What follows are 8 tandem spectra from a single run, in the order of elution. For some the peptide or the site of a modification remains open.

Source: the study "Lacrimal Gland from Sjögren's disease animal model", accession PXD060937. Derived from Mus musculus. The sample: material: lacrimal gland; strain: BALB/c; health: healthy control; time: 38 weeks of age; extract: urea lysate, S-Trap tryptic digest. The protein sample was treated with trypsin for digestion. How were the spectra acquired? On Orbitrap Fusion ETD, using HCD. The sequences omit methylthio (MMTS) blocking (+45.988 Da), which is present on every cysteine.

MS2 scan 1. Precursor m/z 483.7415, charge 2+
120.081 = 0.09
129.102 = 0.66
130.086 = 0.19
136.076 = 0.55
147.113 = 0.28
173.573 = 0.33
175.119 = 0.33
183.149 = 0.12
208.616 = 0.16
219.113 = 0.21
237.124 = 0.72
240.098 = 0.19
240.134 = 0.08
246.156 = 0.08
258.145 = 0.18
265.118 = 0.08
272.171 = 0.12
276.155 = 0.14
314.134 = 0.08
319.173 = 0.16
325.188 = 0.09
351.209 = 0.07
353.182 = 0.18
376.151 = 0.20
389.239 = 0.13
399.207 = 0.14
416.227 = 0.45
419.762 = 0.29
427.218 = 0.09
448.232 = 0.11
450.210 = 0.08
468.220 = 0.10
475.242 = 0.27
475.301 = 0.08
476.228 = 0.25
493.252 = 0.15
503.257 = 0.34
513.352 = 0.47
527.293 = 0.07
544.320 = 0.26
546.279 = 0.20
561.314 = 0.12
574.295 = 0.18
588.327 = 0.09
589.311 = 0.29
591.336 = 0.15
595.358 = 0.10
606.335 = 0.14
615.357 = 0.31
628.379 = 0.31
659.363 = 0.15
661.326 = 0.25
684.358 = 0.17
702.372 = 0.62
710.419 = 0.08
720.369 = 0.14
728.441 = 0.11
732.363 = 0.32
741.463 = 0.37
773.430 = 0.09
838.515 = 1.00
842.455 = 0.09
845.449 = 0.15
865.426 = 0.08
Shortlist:
- TYE(-18.01)TTLEK: 0.85
Fragment ions:
y1	147.11
y2	276.16
y3	389.24
y5	591.34
y6	702.37
y7	865.43
b2	265.12
b3	376.15
y1-H2O	129.10
y1-NH3	130.09
y2-H2O	258.15
y6-H2O	684.36
a2	237.12
internal E(-18.01)TT	314.13
internal E(-18.01)TTL	427.22
imm(Y)	136.08

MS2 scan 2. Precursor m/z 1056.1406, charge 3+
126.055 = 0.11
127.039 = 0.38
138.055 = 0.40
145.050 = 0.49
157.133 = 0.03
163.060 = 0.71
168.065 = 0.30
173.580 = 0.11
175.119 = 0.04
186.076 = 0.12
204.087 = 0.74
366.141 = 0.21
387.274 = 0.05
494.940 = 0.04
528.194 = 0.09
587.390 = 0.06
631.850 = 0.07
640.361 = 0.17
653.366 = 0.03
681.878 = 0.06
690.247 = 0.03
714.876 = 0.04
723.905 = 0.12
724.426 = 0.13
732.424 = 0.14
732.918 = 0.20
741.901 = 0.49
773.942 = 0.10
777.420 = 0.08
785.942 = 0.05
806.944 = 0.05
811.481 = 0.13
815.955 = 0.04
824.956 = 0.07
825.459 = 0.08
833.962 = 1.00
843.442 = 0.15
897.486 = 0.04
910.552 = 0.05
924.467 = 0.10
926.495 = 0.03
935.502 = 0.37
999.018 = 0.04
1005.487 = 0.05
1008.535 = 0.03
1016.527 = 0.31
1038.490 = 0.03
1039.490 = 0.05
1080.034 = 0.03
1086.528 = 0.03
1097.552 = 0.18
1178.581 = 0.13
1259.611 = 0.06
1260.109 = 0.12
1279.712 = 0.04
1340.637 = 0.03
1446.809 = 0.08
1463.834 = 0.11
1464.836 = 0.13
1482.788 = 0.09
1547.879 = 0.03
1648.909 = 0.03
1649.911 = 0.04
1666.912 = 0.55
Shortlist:
- THTGQKPYECSQCGKAFSRHSSLQQHK via the M+1 peak: 0.30
- IAVIGAGASGLTCIKCCLEEGLEPVCFER via the M+1 peak: 0.15
Different peptides fit this precursor.
Fragment ions, taking the likeliest candidate:
y5	653.37
y13^2	777.42

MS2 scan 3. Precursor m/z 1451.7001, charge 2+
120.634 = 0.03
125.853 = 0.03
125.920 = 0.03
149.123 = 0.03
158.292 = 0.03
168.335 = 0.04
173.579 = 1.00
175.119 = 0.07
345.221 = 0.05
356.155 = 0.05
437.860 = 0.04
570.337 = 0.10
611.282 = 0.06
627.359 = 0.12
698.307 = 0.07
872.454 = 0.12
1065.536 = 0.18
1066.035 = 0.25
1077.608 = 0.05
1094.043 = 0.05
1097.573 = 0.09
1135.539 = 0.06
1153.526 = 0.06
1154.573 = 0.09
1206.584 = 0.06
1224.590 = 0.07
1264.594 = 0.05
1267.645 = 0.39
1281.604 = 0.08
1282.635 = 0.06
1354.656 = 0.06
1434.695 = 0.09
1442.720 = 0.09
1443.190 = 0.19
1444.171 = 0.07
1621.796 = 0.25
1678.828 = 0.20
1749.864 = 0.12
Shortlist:
- GPTGSAGTSGPP(+15.99)GLAGPP(+15.99)GSP(+15.99)GPQGSTGPQGIR: 0.35
Fragment ions:
y1	175.12
y3	345.22
y5	570.34
y6	627.36
y9	872.45
y11	1097.57
y12	1154.57
y13	1267.65
y14	1354.66
y17	1621.80
y18	1678.83
y19	1749.86
y23^2	1065.54
y24^2	1094.04
b15	1224.59
b16	1281.60
b8-H2O	611.28
b9-H2O	698.31
b14-H2O	1135.54
b15-H2O	1206.58
parent-H2O^2	1442.72
parent-NH3^2	1443.19
y23^2+i	1066.04

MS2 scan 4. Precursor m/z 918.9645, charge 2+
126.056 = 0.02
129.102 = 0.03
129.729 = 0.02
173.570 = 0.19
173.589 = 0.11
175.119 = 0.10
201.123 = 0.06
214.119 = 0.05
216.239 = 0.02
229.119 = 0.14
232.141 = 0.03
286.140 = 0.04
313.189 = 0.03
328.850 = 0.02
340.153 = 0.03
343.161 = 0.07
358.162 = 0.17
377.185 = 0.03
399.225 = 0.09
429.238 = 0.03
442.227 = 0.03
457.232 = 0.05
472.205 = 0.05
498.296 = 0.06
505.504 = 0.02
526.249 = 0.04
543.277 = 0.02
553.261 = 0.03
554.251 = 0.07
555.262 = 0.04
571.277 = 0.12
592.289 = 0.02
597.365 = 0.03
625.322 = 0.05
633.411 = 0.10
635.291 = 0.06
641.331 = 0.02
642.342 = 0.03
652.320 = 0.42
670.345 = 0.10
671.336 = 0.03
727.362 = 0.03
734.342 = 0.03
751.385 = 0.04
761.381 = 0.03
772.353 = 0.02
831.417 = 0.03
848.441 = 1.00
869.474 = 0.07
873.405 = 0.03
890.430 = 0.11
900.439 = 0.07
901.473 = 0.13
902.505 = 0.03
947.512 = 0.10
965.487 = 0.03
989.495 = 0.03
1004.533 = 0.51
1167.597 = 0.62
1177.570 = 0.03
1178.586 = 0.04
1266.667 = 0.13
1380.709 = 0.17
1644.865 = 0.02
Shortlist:
- VEEVNVYGVPVPGHEGR: 0.99
Fragment ions:
y1	175.12
y2	232.14
y5	555.26
y6	652.32
y7	751.39
y8	848.44
y9	947.51
y10	1004.53
y11	1167.60
y12	1266.67
y13	1380.71
b2	229.12
b3	358.16
b4	457.23
b5	571.28
b6	670.35
b8	890.43
b9	989.50
y6-NH3	635.29
y8-NH3	831.42
y12-NH3^2	625.32
b3-H2O	340.15
b5-H2O	553.26
b5-NH3	554.25
b8-NH3	873.41
a2	201.12
a4	429.24
a5	543.28
internal VN	214.12
internal VNV	313.19
internal EVN	343.16
internal NVY	377.19
internal EEVN	472.21

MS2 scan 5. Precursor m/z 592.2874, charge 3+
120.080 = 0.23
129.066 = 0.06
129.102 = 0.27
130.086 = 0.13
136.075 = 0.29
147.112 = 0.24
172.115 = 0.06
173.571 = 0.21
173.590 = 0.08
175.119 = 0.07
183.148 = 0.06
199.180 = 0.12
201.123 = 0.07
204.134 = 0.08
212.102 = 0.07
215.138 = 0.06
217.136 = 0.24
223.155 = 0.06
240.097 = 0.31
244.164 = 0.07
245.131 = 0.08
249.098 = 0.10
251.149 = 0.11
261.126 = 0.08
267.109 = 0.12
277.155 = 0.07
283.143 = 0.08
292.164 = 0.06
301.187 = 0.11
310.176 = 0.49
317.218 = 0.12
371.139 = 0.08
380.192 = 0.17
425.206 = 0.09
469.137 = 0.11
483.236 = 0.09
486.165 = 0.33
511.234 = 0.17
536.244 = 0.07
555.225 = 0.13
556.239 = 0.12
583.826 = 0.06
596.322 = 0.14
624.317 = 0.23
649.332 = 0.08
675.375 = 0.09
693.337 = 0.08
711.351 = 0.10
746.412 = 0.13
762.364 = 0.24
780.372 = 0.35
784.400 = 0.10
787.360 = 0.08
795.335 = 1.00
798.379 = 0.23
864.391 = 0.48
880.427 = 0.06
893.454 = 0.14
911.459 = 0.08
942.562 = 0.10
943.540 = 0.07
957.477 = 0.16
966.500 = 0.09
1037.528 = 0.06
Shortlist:
- MLEHLSSLPT(-18.01)QMDYK: 0.85
Fragment ions:
y1	147.11
y2	310.18
y3	425.21
y4	556.24
y7	864.39
b2	245.13
b4	511.23
b5	624.32
b6	711.35
b7	798.38
b8	911.46
y1-H2O	129.10
y1-NH3	130.09
y2-H2O	292.16
b6-H2O	693.34
b7-H2O	780.37
b8-H2O	893.45
a2	217.14
a4	483.24
a5	596.32
internal LEH	380.19
internal PT(-18.01)QMD	555.23
imm(Y)	136.08

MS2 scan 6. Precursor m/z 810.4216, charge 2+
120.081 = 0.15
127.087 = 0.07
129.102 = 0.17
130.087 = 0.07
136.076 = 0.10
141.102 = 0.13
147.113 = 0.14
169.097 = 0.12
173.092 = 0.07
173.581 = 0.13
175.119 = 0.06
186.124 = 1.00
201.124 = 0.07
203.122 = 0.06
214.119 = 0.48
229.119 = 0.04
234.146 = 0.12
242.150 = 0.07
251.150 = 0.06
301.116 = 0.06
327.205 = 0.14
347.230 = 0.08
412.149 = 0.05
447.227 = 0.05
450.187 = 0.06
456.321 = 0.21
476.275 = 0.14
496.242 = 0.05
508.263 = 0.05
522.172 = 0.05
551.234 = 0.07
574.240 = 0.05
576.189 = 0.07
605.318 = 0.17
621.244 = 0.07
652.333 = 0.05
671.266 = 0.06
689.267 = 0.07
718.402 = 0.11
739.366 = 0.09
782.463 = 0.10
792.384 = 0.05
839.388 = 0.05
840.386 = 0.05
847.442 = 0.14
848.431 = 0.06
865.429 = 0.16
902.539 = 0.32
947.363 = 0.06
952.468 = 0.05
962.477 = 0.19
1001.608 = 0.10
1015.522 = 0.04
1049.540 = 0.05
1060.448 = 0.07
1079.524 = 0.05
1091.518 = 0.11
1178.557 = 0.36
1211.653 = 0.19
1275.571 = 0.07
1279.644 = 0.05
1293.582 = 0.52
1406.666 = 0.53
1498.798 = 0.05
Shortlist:
- TAIRSGQVW(+15.99)EESLK: 0.35
Fragment ions:
y1	147.11
y3	347.23
y4	476.28
y5	605.32
y9	1091.52
y10	1178.56
b2	173.09
b9	1015.52
b9^2	508.26
y1-H2O	129.10
y1-NH3	130.09

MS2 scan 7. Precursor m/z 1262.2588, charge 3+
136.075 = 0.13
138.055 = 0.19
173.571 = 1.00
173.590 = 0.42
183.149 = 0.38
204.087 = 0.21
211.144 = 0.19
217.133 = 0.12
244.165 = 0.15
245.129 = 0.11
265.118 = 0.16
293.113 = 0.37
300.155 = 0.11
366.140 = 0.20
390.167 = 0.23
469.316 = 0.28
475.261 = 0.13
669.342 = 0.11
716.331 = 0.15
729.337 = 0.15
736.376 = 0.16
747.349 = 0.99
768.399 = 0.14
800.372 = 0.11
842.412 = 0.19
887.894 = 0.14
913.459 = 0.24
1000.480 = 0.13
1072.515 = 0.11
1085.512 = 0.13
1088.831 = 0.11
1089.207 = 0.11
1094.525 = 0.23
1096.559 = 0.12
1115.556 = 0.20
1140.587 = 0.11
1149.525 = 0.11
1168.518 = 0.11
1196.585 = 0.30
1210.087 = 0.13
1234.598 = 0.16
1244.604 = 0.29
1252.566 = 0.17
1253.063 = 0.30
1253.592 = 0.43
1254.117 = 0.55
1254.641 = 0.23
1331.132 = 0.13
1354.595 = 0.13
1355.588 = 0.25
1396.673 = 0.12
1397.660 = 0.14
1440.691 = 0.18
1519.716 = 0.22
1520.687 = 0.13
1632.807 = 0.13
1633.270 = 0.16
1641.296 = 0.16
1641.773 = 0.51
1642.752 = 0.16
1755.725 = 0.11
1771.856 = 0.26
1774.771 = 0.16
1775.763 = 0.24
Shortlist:
- YEPIPFSASMNESTPTGITDHIAQ(+0.98)GPEPNLEESPK: 0.35
- YEPIPFSASMNESTPTGITDHIAQGPEPNLEESPK via the M+1 peak: 0.35
- YEPIPFSASMN(+0.98)ESTPTGITDHIAQGPEPNLEESPK: 0.15
Fragment ions, taking the likeliest candidate:
y2	244.17
y8	913.46
y11	1196.59
y13	1396.67
y23^2	1210.09
y27^2	1440.69
y29^2	1519.72
y31^2	1641.77
b2	293.11
b3	390.17
y31-NH3^2	1633.27
a2	265.12
internal TPT	300.16
imm(Y)	136.08

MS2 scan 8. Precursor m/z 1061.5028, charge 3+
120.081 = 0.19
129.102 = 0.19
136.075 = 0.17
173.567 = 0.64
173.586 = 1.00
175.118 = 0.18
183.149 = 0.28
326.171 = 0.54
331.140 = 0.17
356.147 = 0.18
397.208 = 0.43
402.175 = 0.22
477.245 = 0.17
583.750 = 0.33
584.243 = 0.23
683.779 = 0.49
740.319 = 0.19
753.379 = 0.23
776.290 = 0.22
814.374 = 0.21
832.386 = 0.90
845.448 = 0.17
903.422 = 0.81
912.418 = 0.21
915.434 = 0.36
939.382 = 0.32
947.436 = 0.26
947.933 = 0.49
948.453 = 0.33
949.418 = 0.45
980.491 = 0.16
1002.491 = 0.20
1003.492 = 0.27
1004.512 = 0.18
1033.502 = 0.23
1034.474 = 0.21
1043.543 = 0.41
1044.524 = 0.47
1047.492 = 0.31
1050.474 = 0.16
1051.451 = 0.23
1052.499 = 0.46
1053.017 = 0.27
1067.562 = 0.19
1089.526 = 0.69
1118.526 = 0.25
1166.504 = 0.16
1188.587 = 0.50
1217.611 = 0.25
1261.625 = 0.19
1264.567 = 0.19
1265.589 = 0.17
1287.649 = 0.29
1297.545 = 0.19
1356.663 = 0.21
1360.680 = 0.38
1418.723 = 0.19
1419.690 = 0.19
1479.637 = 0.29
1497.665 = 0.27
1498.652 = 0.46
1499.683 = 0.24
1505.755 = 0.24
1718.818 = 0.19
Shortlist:
- ENEEHHYINMSLPIDAVVSVAPEESWGK via the M+2 peak: 0.90
Fragment ions:
y4	477.25
y7	832.39
y8	903.42
y9	1002.49
y10	1089.53
y11	1188.59
y12	1287.65
b6	776.29
b9	1166.50
b9^2	583.75
b10	1297.55
b12	1497.67
b16^2	947.44
y1-H2O	129.10
y7-H2O	814.37
b11-H2O^2	683.78
b12-H2O	1479.64
b12-H2O^2	740.32
internal PID	326.17
internal SWG	331.14
internal PEE	356.15
internal PIDA	397.21
imm(Y)	136.08
b16^2+i	947.93
y9+i	1003.49